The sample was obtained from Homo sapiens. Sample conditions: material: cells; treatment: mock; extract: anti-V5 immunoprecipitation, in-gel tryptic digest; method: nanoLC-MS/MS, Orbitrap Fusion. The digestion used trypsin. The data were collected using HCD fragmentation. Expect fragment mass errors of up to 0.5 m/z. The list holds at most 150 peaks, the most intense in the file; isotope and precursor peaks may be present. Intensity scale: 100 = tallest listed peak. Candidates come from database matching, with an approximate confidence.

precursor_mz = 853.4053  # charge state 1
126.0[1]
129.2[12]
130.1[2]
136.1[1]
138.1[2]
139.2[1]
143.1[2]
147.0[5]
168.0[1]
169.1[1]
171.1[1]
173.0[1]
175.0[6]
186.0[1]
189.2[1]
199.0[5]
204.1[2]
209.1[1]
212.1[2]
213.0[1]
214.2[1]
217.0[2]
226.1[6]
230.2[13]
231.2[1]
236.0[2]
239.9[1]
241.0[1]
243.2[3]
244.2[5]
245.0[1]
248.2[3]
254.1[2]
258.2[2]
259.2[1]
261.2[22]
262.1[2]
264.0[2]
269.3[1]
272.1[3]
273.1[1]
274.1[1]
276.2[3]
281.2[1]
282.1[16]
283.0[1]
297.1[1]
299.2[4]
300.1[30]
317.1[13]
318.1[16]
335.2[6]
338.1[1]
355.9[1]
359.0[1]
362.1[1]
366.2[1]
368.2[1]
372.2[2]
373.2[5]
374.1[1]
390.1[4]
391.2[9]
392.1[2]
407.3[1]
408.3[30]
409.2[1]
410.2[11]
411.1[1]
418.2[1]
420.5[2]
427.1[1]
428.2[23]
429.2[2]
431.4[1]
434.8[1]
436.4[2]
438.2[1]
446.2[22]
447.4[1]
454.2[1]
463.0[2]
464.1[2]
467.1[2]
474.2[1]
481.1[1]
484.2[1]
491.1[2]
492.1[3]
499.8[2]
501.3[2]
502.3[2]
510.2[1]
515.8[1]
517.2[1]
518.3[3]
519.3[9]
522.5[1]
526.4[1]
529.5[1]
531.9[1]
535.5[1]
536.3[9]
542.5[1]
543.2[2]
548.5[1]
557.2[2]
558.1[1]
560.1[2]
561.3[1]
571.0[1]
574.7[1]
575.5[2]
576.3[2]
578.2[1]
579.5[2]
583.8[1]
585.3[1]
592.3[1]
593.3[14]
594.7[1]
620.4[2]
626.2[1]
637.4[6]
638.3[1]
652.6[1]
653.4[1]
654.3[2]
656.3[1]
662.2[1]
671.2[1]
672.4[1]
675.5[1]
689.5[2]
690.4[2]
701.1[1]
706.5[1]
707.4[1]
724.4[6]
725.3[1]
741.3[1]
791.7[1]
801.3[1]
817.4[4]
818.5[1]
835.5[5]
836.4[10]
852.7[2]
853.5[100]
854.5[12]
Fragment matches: 129.2 = y1-H2O, 147.0 = y1, 243.2 = y2-H2O, 244.2 = y2-NH3, 261.2 = y2, 300.1 = b3-H2O, 318.1 = b3, 390.1 = y3-H2O, 391.2 = y3-NH3, 392.1 = y3-NH3 isotope, 408.3 = y3, 409.2 = y3 isotope, 428.2 = b4-H2O, 429.2 = b4-H2O isotope, 446.2 = b4, 519.3 = y4-NH3, 536.3 = y4, 593.3 = b5, 637.4 = y5, 638.3 = y5 isotope, 724.4 = y6, 725.3 = y6 isotope, 835.5 = precursor-H2O, 836.4 = precursor-NH3
Ranking:
#1 [+42.0106]-SSTQFNK (confident)
Modified residues: acetylation on the N-terminus | Chemical formula: C36H56N10O14 | Calculated mass: 852.3977 Da | Precursor mass error: +0.3 ppm | Explained intensity: 41% | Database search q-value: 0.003 | Precursor neutral mass: 852.398 Da | Stretches of unproven order: none